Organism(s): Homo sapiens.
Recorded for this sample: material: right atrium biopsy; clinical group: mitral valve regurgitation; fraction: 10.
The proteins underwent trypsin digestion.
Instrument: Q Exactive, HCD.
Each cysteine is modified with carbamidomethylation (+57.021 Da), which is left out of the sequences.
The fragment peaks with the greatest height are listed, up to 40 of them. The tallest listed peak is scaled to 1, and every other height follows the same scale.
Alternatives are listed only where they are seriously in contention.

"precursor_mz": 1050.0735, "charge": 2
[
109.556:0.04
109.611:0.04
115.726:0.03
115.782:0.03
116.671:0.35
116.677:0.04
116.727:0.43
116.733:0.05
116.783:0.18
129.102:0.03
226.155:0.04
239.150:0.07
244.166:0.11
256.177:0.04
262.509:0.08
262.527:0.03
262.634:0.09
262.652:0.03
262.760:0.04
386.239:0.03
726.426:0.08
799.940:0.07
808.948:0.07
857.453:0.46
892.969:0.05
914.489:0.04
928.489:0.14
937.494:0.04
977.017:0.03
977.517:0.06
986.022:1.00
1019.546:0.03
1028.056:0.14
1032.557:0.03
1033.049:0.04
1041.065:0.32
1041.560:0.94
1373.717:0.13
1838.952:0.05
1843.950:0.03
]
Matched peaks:
y2 +PK: 244.17
y4 +AA: 386.24
y13: 1373.72
y17: 1843.95
b2 +VR: 256.18
b6: 726.43
b14^2: 799.94
b15^2 +D: 857.45
b16^2 +A: 892.97
b17^2 +A: 928.49
b18^2 +P: 977.02
y1-18: 129.10
y2-18: 226.16
b2-17: 239.15
b17-17: 1838.95
parent-18^2: 1041.07
parent-17^2: 1041.56
b18^2 isotope: 977.52
Best match: VRIQTQPGYANTLRDAAPK
Posterior probability: 0.90
Runners-up: none found
Formula: C91H151N29O28
Theoretical neutral mass: 2098.1283 Da
Intensity explained: 49%
Backbone bonds with an ion: 7 of 18
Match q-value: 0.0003
Protein's organism: Homo sapiens